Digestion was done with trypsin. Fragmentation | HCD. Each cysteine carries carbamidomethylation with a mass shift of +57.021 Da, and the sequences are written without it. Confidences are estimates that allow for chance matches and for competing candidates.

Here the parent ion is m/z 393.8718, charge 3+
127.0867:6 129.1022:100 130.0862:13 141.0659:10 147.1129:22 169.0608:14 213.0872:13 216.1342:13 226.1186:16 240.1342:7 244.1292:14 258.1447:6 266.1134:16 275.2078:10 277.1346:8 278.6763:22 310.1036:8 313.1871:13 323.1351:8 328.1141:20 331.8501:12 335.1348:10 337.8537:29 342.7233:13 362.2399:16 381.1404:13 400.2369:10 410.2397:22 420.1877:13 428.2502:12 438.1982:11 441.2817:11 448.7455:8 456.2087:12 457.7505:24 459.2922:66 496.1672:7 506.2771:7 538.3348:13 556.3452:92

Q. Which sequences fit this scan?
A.
* [Gln->pyro-Glu]-QGPDDKPPSKK [99%]

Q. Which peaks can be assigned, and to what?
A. 129.1022 -> y1-18, 130.0862 -> y1-17, 141.0659 -> a2, 147.1129 -> y1, 169.0608 -> b2, 213.0872 -> int(PD), 216.1342 -> int(SK), 244.1292 -> int(DK), 266.1134 -> b3, 275.2078 -> y2, 278.6763 -> y5^2, 313.1871 -> int(PSK), 328.1141 -> int(PDD), 337.8537 -> y9^3, 342.7233 -> y6^2, 362.2399 -> y3, 381.1404 -> b4, 400.2369 -> y7^2, 410.2397 -> int(KPPS), 441.2817 -> y4-18, 448.7455 -> y8-18^2, 456.2087 -> int(PDDK), 457.7505 -> y8^2, 459.2922 -> y4, 496.1672 -> b5, 506.2771 -> y9^2, 538.3348 -> y5-18, 556.3452 -> y5